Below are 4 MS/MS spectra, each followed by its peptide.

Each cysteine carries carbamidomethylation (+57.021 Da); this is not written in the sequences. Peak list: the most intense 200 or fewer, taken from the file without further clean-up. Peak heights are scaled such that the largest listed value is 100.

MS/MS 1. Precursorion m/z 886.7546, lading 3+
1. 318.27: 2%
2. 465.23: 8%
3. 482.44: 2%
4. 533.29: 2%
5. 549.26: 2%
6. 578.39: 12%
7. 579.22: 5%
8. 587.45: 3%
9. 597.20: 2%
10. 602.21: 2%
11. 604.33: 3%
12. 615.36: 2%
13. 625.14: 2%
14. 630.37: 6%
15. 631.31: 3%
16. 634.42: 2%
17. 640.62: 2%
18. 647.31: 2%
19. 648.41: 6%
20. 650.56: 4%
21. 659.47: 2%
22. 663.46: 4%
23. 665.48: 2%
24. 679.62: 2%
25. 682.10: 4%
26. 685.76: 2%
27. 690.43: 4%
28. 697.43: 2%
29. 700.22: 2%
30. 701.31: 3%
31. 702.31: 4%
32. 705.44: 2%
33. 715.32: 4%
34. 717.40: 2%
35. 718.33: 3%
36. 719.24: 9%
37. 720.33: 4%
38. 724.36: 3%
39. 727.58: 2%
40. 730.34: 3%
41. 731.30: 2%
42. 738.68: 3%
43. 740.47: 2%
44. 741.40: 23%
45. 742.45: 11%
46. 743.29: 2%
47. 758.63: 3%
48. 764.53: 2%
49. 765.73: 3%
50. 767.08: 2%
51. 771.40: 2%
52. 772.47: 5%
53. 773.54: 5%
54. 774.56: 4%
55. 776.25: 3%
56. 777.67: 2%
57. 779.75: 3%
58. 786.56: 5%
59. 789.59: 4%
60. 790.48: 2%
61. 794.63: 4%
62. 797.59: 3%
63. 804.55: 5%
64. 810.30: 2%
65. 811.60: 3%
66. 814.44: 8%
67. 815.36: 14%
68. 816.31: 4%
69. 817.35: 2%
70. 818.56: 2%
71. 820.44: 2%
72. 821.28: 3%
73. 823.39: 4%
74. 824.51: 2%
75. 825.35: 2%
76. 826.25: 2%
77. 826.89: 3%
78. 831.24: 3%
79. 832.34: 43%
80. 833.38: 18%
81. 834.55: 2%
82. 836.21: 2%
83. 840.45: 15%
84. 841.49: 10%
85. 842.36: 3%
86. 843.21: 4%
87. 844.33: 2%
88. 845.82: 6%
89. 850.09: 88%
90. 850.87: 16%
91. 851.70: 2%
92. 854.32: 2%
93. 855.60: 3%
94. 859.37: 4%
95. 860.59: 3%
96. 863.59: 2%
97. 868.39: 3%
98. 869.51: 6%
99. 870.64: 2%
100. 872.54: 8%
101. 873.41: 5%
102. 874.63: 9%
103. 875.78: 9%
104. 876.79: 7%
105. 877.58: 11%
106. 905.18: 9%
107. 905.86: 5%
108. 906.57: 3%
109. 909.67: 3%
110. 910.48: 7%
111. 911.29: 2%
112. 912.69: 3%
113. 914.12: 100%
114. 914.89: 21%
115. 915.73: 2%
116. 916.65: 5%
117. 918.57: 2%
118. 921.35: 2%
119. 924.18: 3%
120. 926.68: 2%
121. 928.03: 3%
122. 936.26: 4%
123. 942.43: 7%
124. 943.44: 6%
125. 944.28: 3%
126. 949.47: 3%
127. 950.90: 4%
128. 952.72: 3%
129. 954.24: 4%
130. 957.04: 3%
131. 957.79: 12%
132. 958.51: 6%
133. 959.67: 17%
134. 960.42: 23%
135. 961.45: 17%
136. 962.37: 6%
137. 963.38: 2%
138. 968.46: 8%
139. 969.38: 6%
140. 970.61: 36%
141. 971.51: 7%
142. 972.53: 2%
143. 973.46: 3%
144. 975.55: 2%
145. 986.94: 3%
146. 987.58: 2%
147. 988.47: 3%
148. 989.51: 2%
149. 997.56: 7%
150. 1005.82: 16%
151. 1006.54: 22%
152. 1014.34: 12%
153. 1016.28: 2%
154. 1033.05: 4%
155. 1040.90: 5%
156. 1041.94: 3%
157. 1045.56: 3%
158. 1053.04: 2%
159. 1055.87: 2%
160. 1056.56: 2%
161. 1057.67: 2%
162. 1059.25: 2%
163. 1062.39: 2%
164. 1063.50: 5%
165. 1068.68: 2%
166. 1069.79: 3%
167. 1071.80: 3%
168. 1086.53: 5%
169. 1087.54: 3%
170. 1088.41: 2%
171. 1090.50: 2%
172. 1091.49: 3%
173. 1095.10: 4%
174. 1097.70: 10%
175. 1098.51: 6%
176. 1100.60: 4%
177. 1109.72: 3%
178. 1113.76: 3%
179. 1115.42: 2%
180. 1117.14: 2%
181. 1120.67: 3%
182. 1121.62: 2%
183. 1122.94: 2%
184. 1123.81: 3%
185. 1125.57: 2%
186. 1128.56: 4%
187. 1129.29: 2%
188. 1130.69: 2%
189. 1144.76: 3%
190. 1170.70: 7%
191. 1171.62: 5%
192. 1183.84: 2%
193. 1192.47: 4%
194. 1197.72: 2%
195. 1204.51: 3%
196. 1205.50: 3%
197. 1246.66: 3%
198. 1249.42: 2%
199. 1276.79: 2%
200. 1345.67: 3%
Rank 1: DGFNDVAIGAPFENNEGAVYIFNGK (confidence 99%)
Fragment annotation: 465.23 [y4]; 578.39 [y5]; 579.22 [y5 isotope]; 719.24 [b7]; 720.33 [b7 isotope]; 741.40 [y6]; 742.45 [y6 isotope]; 815.36 [b8-NH3]; 816.31 [b8-NH3 isotope]; 832.34 [b8]; 833.38 [b8 isotope]; 840.45 [y7]; 841.49 [y7 isotope]; 850.09 [y15^2+]; 874.63 [b17^2+]; 914.12 [y17^2+]; 959.67 [b19^2+]; 960.42 [b10]; 961.45 [b10 isotope]; 968.46 [y9]; 969.38 [y9 isotope]; 970.61 [y18^2+]; 1005.82 [y19^2+]; 1097.70 [b21^2+ or y10]; 1204.51 [b12]; 1205.50 [b12 isotope]

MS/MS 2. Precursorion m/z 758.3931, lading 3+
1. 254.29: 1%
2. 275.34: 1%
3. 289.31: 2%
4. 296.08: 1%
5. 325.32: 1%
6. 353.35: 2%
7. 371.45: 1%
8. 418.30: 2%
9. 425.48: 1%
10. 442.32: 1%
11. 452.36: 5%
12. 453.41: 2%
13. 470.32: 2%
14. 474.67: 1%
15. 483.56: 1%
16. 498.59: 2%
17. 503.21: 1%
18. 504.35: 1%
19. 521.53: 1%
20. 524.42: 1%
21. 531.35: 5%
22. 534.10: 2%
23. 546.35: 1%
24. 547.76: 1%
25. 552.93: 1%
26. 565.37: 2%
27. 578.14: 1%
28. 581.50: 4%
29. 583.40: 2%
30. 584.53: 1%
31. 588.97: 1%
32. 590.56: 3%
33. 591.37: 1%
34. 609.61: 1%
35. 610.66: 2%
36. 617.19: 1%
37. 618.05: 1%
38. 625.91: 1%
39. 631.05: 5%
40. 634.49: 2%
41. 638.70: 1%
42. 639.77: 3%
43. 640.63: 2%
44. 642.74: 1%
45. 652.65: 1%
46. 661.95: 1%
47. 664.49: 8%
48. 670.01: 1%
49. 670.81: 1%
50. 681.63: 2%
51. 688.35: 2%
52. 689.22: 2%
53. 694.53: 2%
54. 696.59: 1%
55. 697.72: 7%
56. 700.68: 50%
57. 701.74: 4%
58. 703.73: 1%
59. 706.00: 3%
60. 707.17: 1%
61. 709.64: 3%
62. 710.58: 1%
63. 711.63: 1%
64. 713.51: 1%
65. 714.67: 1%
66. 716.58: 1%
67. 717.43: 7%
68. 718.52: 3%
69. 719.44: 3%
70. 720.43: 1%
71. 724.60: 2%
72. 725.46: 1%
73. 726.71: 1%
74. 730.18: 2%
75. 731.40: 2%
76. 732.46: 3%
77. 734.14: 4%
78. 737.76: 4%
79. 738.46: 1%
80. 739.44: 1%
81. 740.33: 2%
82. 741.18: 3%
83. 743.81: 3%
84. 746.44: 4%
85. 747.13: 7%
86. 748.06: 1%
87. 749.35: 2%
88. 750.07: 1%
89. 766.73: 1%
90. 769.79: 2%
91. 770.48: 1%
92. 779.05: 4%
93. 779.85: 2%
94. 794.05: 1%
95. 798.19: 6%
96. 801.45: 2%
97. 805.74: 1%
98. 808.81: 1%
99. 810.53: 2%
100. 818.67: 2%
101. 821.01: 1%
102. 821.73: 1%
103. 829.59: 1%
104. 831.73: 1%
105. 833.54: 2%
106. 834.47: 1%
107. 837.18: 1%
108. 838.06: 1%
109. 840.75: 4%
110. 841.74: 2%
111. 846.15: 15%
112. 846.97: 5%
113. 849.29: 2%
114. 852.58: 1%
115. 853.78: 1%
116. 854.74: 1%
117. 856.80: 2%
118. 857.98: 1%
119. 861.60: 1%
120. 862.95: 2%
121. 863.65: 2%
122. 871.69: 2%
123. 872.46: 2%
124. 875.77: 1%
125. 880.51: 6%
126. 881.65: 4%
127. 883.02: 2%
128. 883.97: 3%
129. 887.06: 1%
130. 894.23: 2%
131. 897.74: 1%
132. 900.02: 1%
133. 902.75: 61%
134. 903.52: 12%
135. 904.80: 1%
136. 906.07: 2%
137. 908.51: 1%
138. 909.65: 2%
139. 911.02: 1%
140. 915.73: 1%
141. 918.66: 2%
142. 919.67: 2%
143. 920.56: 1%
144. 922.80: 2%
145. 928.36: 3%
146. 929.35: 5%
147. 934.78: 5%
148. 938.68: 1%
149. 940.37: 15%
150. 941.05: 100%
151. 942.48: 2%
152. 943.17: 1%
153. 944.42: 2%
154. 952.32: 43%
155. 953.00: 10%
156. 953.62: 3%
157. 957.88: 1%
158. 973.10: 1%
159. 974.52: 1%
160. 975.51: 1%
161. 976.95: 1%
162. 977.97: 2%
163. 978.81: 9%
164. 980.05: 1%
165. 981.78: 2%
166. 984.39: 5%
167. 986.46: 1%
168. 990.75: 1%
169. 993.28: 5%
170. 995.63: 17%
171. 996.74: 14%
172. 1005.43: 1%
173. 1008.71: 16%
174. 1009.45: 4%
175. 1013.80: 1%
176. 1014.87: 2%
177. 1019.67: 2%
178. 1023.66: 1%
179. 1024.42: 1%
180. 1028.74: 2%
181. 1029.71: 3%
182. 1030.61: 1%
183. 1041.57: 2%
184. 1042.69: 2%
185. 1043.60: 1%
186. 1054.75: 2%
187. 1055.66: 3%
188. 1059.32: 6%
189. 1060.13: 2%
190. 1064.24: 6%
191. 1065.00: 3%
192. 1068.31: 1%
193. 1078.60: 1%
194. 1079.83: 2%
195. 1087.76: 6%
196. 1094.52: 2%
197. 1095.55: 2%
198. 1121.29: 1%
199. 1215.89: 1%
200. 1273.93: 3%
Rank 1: VGTLVLCIHDAVDYWLEAAK (confidence 99%)
Fragment annotation: 452.36 [b5-H2O]; 453.41 [b5-H2O isotope]; 470.32 [b5]; 531.35 [y5]; 565.37 [b6-H2O]; 717.43 [y6]; 718.52 [y6 isotope]; 779.05 [b14^2+]; 846.15 [y14^2+]; 880.51 [y7]; 881.65 [y7 isotope]; 902.75 [y15^2+]; 952.32 [y16^2+]; 995.63 [y8]; 1008.71 [y17^2+]; 1028.74 [b18^2+]; 1059.32 [y18^2+]; 1064.24 [b19^2+]; 1087.76 [y19^2+]; 1094.52 [y9]; 1095.55 [y9 isotope]

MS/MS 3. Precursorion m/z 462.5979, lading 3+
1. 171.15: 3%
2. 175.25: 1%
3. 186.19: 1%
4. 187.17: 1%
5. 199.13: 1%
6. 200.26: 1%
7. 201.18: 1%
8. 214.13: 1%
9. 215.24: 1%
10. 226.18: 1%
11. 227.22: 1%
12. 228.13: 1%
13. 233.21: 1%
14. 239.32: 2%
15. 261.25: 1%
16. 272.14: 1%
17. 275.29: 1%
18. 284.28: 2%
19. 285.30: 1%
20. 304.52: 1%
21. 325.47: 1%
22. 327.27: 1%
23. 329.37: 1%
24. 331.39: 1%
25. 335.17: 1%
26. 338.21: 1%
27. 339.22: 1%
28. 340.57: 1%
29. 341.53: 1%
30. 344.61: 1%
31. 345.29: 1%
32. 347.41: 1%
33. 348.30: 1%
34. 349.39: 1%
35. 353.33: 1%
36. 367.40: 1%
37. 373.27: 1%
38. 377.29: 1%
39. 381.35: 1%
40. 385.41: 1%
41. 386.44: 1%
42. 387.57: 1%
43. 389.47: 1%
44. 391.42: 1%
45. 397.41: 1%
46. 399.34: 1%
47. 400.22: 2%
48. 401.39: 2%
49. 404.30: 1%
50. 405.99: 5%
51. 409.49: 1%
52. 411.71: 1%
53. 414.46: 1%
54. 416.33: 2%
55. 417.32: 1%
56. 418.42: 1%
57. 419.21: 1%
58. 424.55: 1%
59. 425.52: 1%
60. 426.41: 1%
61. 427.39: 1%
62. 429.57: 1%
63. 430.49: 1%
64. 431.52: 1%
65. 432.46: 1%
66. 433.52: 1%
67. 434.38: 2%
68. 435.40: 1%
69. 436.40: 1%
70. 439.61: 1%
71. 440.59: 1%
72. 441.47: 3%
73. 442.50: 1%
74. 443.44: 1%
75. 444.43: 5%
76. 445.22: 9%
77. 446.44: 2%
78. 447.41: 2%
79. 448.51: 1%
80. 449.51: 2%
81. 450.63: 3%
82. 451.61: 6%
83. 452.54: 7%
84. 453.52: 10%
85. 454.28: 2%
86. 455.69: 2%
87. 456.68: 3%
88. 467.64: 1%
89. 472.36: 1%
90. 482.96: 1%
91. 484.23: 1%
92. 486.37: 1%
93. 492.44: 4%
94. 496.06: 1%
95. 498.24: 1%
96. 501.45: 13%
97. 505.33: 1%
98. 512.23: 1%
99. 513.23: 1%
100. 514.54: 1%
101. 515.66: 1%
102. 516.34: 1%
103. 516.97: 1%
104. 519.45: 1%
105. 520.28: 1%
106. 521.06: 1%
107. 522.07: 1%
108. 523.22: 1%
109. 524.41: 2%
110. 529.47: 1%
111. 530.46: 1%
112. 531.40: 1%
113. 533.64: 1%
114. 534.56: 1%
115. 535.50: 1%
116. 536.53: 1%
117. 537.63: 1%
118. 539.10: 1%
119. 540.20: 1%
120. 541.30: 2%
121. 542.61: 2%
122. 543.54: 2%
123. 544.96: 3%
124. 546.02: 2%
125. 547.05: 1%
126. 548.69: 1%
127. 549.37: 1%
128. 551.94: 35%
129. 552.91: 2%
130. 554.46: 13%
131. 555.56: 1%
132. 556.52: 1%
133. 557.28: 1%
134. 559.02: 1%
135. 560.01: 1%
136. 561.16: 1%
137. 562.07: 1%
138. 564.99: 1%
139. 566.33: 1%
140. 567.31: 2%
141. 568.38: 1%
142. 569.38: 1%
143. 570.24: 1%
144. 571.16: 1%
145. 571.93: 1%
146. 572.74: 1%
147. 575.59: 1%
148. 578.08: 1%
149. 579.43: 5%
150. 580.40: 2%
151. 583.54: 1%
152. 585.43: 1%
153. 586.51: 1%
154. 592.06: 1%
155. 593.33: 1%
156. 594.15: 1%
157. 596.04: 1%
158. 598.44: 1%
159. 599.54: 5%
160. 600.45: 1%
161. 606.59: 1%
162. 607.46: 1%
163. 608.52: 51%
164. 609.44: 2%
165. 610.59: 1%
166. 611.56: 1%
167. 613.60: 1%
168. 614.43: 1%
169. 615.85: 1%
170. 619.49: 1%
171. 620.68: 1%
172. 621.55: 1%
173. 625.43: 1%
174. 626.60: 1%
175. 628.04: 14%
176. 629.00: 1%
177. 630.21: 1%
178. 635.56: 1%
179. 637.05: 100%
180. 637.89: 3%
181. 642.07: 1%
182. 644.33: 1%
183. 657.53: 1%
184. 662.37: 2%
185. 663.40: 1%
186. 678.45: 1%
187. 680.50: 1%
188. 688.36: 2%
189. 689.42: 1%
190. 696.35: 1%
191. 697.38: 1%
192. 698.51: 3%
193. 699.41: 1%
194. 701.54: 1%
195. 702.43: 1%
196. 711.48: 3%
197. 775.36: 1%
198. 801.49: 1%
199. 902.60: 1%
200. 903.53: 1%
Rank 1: IGLTVTLFHEAGK (confidence 99%)
Fragment annotation: 171.15 [b2]; 501.45 [y9^2+]; 551.94 [y10^2+]; 608.52 [y11^2+]; 628.04 [y12-H2O^2+]; 637.05 [y12^2+]; 688.36 [y6]; 689.42 [y6 isotope]; 698.51 [b7]; 699.41 [b7 isotope]

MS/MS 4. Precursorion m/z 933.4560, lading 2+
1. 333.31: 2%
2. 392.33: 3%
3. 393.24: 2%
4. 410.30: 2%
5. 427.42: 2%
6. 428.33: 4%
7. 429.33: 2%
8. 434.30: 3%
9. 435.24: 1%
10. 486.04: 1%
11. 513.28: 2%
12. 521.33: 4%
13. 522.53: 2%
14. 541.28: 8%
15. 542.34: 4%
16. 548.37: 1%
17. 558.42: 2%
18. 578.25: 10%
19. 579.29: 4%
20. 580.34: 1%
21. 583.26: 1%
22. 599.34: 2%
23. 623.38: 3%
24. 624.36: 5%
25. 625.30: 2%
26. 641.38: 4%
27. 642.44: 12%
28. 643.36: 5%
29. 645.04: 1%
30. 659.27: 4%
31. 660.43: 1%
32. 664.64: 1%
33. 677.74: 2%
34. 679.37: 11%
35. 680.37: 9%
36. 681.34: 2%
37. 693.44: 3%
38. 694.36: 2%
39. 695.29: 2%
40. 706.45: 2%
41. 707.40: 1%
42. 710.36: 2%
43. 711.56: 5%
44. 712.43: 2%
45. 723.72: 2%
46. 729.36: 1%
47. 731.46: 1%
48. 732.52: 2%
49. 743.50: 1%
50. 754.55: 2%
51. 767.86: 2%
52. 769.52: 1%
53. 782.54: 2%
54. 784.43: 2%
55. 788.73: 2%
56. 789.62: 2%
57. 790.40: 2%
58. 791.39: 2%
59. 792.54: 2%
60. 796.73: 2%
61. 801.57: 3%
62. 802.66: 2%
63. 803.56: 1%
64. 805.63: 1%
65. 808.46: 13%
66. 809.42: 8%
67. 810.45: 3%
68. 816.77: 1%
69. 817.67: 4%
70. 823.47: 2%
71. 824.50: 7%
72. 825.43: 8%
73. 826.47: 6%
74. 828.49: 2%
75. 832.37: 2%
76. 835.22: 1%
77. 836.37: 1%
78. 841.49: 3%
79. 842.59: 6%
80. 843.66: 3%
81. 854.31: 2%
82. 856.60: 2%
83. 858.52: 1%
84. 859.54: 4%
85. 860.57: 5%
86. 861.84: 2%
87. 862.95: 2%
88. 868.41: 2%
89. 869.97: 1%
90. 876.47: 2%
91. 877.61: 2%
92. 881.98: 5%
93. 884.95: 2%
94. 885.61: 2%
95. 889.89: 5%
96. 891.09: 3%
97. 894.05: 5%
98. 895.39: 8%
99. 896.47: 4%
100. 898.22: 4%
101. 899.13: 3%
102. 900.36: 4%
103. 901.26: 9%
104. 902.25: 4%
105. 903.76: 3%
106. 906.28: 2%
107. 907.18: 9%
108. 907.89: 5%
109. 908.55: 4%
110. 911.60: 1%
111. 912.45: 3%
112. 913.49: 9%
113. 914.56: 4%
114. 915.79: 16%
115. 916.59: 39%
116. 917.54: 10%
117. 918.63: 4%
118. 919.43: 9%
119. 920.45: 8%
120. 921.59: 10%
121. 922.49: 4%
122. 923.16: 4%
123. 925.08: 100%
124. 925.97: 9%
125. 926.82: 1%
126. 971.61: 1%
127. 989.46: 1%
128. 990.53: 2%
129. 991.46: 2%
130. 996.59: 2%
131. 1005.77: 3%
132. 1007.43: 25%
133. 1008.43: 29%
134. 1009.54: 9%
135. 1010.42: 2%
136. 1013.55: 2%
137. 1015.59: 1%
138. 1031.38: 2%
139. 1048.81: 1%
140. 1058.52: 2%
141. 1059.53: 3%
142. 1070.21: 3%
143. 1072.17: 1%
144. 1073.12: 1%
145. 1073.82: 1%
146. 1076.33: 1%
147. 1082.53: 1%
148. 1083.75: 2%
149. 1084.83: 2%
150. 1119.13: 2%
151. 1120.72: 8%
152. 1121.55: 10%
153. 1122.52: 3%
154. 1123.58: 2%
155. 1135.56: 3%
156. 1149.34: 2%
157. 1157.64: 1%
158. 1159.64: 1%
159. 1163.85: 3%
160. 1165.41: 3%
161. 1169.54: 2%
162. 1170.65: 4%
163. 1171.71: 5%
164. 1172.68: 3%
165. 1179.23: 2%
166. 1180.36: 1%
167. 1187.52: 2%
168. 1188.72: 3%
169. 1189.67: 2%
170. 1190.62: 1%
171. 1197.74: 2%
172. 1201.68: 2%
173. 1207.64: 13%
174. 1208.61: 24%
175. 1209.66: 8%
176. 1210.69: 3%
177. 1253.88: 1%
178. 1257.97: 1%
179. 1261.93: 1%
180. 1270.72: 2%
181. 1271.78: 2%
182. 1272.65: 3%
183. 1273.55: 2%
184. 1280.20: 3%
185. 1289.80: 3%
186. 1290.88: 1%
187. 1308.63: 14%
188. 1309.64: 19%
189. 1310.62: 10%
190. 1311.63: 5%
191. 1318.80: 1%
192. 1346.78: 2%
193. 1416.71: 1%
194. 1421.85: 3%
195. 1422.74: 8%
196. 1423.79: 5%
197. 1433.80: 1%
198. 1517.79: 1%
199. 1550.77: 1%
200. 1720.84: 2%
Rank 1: QSTQLTSLAQETGSTGEK (confidence 99%)
Fragment annotation: 428.33 [b4-NH3]; 434.30 [y4]; 521.33 [y5]; 522.53 [y5 isotope]; 541.28 [b5-NH3]; 542.34 [b5-NH3 isotope]; 578.25 [y6]; 579.29 [y6 isotope]; 641.38 [b6-H2O]; 642.44 [b6-NH3]; 643.36 [b6-NH3 isotope]; 659.27 [b6]; 660.43 [b6 isotope]; 679.37 [y7]; 790.40 [y8-H2O]; 808.46 [y8]; 809.42 [y8 isotope]; 841.49 [b8-H2O]; 842.59 [b8-NH3]; 843.66 [b8-NH3 isotope]; 859.54 [b8]; 912.45 [b9-H2O]; 913.49 [b9-NH3]; 914.56 [b9-NH3 isotope]; 919.43 [y9-NH3]; 1007.43 [y10]; 1058.52 [b10]; 1120.72 [y11]; 1170.65 [b11-NH3]; 1187.52 [b11]; 1207.64 [y12]; 1308.63 [y13]

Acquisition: Sample origin: Magallana gigas. The protease used was trypsin. Fragment m/z values are accurate only to about 0.5.